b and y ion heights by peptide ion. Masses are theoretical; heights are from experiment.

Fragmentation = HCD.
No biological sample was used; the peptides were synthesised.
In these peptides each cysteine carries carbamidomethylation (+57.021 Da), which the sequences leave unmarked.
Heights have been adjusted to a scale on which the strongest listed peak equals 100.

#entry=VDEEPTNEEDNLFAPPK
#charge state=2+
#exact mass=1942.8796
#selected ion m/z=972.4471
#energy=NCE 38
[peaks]
peak(147.113, 5) [y1]
peak(215.103, 28) [b2]
peak(244.166, 33) [y2]
peak(341.218, 100) [y3]
peak(344.145, 14) [b3]
peak(412.255, 14) [y4]
peak(473.188, 3) [b4]
peak(559.324, 4) [y5]
peak(672.408, 2) [y6]
peak(736.357, 1) [y13(2+)]
peak(786.451, 4) [y7]
peak(901.478, 3) [y8]
peak(1030.520, 4) [y9]
peak(1043.416, 1) [b9]
peak(1159.563, 2) [y10]
peak(1273.606, 2) [y11]
peak(1374.654, 2) [y12]
peak(1471.706, 3) [y13]

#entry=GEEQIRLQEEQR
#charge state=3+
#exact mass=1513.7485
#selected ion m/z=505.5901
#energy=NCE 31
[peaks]
peak(175.119, 3) [y1]
peak(187.071, 22) [b2]
peak(303.178, 12) [y2]
peak(316.114, 2) [b3]
peak(432.220, 5) [y3]
peak(444.173, 1) [b4]
peak(479.757, 29) [y7(2+)]
peak(536.299, 33) [y8(2+)]
peak(561.263, 9) [y4]
peak(600.328, 38) [y9(2+)]
peak(664.849, 100) [y10(2+)]
peak(689.321, 4) [y5]
peak(713.358, 1) [b6]
peak(802.405, 5) [y6]

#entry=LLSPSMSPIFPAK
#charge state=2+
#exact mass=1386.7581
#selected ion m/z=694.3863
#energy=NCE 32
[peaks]
peak(147.113, 38) [y1]
peak(218.150, 8) [y2]
peak(227.175, 82) [b2]
peak(314.207, 26) [b3]
peak(315.203, 100) [y3]
peak(462.271, 39) [y4]
peak(537.786, 89) [y10(2+)]
peak(581.302, 27) [y11(2+)]
peak(672.408, 71) [y6]
peak(759.440, 62) [y7]
peak(890.480, 42) [y8]
peak(977.512, 70) [y9]
peak(1074.565, 99) [y10]
peak(1161.597, 73) [y11]

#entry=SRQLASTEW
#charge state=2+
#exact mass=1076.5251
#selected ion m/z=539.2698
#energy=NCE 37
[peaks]
peak(205.097, 100) [y1]
peak(243.145, 2) [b4(2+)]
peak(244.140, 20) [b2]
peak(278.664, 3) [b5(2+)]
peak(334.140, 3) [y2]
peak(372.199, 23) [b3]
peak(485.283, 35) [b4]
peak(556.320, 54) [b5]
peak(643.352, 25) [b6]
peak(744.400, 29) [b7]
peak(873.442, 72) [b8]

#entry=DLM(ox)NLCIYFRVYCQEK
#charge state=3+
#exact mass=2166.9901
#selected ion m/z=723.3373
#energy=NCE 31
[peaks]
peak(147.113, 33) [y1]
peak(229.118, 35) [b2]
peak(276.155, 16) [y2]
peak(376.154, 28) [b3]
peak(404.214, 6) [y3]
peak(490.197, 7) [b4]
peak(491.742, 5) [y7(2+)]
peak(564.245, 23) [y4]
peak(603.281, 8) [b5]
peak(646.808, 35) [y9(2+)]
peak(703.350, 34) [y10(2+)]
peak(721.352, 2) [b11(2+)]
peak(727.308, 12) [y5]
peak(783.366, 100) [y11(2+)]
peak(826.376, 9) [y6]
peak(839.908, 34) [y12(2+)]
peak(896.929, 60) [y13(2+)]
peak(970.447, 18) [y14(2+)]
peak(982.477, 8) [y7]
peak(1129.546, 11) [y8]
peak(1292.609, 21) [y9]
peak(1405.693, 11) [y10]
peak(1565.724, 9) [y11]

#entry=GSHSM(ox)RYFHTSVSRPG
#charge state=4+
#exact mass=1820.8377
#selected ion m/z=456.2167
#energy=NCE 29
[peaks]
peak(145.061, 12) [b2]
peak(173.092, 18) [y2]
peak(258.150, 3) [y5(2+)]
peak(282.120, 9) [b3]
peak(301.666, 3) [y6(2+)]
peak(329.193, 6) [y3]
peak(336.648, 2) [b6(2+)]
peak(352.190, 7) [y7(2+)]
peak(369.152, 2) [b4]
peak(373.831, 23) [b9(3+)]
peak(407.514, 13) [b10(3+)]
peak(416.225, 97) [y4]
peak(418.179, 4) [b7(2+)]
peak(436.524, 7) [b11(3+)]
peak(485.238, 5) [y12(3+)]
peak(491.714, 12) [b8(2+)]
peak(514.249, 39) [y13(3+)]
peak(515.294, 96) [y5]
peak(559.935, 27) [y14(3+)]
peak(575.786, 3) [y10(2+)]
peak(602.326, 100) [y6]
peak(654.283, 2) [b11(2+)]
peak(703.373, 22) [y7]
peak(770.870, 2) [y13(2+)]
peak(982.420, 6) [b8]

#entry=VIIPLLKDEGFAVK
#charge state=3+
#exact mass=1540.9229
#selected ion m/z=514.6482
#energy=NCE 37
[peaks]
peak(147.113, 41) [y1]
peak(213.160, 100) [b2]
peak(246.181, 21) [y2]
peak(317.218, 11) [y3]
peak(326.244, 3) [b3]
peak(447.240, 14) [y8(2+)]
peak(464.287, 6) [y4]
peak(503.782, 14) [y9(2+)]
peak(521.308, 17) [y5]
peak(560.324, 15) [y10(2+)]
peak(608.850, 91) [y11(2+)]
peak(650.351, 19) [y6]
peak(665.392, 9) [y12(2+)]
peak(765.378, 44) [y7]
peak(893.473, 47) [y8]
peak(1006.557, 45) [y9]
peak(1119.641, 16) [y10]
peak(1216.694, 11) [y11]

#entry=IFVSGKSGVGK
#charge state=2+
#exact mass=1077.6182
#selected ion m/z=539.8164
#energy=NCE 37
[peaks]
peak(147.113, 25) [y1]
peak(204.134, 19) [y2]
peak(261.160, 80) [b2]
peak(316.690, 4) [y7(2+)]
peak(360.228, 21) [b3]
peak(409.740, 9) [y9(2+)]
peak(447.260, 37) [b4]
peak(483.274, 10) [y10(2+)]
peak(575.351, 19) [y6]
peak(632.377, 31) [b6]
peak(719.409, 100) [b7]
peak(818.473, 68) [y9]
peak(965.541, 19) [y10]

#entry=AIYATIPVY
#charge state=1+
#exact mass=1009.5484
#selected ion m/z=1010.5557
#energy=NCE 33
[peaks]
peak(185.128, 38) [b2]
peak(281.150, 9) [y2]
peak(348.192, 100) [b3]
peak(378.202, 88) [y3]
peak(419.229, 47) [b4]
peak(491.286, 18) [y4]
peak(520.277, 65) [b5]
peak(633.361, 6) [b6]

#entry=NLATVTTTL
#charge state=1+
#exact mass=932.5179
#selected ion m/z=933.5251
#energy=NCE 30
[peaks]
peak(228.134, 100) [b2]
peak(233.150, 17) [y2]
peak(299.171, 62) [b3]
peak(334.197, 8) [y3]
peak(400.219, 67) [b4]
peak(435.245, 8) [y4]
peak(499.287, 18) [b5]
peak(600.335, 17) [b6]

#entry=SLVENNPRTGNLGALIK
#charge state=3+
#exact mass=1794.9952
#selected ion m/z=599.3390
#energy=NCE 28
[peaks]
peak(147.113, 3) [y1]
peak(201.123, 27) [b2]
peak(260.197, 3) [y2]
peak(300.192, 4) [b3]
peak(373.281, 1) [y3]
peak(501.340, 1) [y5]
peak(570.348, 9) [y11(2+)]
peak(627.370, 4) [y12(2+)]
peak(684.391, 21) [y13(2+)]
peak(748.913, 55) [y14(2+)]
peak(798.447, 100) [y15(2+)]

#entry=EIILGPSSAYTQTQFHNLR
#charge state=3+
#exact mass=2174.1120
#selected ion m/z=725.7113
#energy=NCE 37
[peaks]
peak(175.119, 27) [y1]
peak(243.134, 100) [b2]
peak(288.203, 11) [y2]
peak(356.218, 14) [b3]
peak(402.246, 18) [y3]
peak(539.305, 36) [y4]
peak(654.328, 9) [y10(2+)]
peak(686.373, 29) [y5]
peak(814.432, 22) [y6]
peak(853.916, 9) [y15(2+)]
peak(915.480, 36) [y7]
peak(1043.538, 28) [y8]
peak(1144.586, 61) [y9]
peak(1307.649, 46) [y10]
peak(1378.686, 15) [y11]
peak(1465.718, 9) [y12]
peak(1552.750, 11) [y13]